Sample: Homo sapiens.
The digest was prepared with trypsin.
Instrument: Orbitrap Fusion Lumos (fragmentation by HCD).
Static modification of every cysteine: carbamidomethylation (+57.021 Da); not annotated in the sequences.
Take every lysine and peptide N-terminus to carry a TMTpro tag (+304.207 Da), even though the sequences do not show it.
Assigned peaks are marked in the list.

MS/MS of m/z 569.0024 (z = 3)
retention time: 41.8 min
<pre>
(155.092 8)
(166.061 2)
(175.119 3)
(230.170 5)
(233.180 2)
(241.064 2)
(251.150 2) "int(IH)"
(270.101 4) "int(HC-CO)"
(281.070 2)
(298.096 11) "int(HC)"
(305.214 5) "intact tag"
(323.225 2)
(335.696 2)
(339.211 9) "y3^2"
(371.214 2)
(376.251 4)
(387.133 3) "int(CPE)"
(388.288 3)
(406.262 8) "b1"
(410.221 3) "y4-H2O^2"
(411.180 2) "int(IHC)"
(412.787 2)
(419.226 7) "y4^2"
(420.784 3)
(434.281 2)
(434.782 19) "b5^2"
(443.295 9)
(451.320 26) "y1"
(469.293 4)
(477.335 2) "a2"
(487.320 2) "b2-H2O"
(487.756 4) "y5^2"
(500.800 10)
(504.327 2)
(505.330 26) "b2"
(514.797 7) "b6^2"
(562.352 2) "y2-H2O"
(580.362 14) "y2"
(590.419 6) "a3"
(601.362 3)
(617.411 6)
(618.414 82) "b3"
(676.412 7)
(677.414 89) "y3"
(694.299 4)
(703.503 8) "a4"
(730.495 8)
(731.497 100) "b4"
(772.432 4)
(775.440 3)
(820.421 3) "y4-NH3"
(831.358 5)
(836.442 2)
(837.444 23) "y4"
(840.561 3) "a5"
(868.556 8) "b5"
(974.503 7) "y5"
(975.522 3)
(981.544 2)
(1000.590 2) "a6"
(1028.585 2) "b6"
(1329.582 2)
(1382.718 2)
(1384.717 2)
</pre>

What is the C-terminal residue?
Lysine (K).

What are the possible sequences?
TVLIHCPEK (confidence 99%)

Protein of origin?
Poly(A) RNA polymerase, mitochondrial (MTPAP, Q9NVV4), residues 77 to 85.